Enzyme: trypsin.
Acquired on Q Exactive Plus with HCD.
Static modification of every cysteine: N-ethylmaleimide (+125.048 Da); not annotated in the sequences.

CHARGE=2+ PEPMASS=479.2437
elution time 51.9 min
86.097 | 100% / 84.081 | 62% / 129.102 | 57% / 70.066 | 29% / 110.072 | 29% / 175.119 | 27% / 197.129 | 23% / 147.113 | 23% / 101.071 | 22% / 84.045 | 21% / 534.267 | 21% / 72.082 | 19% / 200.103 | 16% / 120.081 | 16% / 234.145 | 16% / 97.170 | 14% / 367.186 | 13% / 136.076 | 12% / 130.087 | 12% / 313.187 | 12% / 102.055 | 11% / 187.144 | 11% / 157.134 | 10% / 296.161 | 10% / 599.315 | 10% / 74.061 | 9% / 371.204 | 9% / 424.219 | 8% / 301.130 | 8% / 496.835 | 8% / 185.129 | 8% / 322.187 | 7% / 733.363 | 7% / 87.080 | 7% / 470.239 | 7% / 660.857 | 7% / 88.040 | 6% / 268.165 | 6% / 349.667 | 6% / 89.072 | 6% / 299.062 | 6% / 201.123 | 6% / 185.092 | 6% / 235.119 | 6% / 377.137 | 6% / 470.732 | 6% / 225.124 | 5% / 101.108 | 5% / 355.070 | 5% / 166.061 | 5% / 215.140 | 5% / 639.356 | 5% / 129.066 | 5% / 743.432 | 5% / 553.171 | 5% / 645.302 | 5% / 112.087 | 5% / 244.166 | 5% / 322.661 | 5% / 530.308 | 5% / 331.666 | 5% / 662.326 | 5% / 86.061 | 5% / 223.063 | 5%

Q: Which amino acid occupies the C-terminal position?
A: K, that is, lysine.

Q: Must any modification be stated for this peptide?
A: Yes. Modification entry: cyclisation to pyroglutamate on the N-terminus.

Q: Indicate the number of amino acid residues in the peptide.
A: It has 8 residues.

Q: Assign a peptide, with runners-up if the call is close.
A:
- (pyro)-QLAQYHSK (99%)

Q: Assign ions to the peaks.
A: [(147.113, "y1"), (234.145, "y2"), (371.204, "y3"), (534.267, "y4"), (662.326, "y5"), (331.666, "y5++"), (733.363, "y6"), (367.186, "y6++"), (225.124, "b2"), (296.161, "b3"), (424.219, "b4"), (129.102, "y1-H2O"), (130.087, "y1-NH3"), (645.302, "y5-NH3"), (322.661, "y5-H2O++"), (84.045, "a1"), (197.129, "a2"), (268.165, "a3"), (470.239, "p-H2O++"), (470.732, "p-NH3++"), (157.134, "int(LA-CO)"), (185.129, "int(LA)"), (200.103, "int(AQ)"), (301.130, "int(YH)"), (313.187, "int(LAQ)"), (84.081, "immonium K-NH3"), (86.097, "immonium L/I"), (101.071, "immonium Q"), (101.108, "immonium K"), (110.072, "immonium H"), (136.076, "immonium Y")]

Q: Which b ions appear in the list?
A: b2, b3 and b4.

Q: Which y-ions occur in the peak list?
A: y1, y2, y3, y4, y5 and y6.

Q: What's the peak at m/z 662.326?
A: The peak at m/z 662.326 is the ion y5, which here means the last 5 residues (QYHSK), charge 1+.

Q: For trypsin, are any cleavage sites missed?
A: No missed cleavages.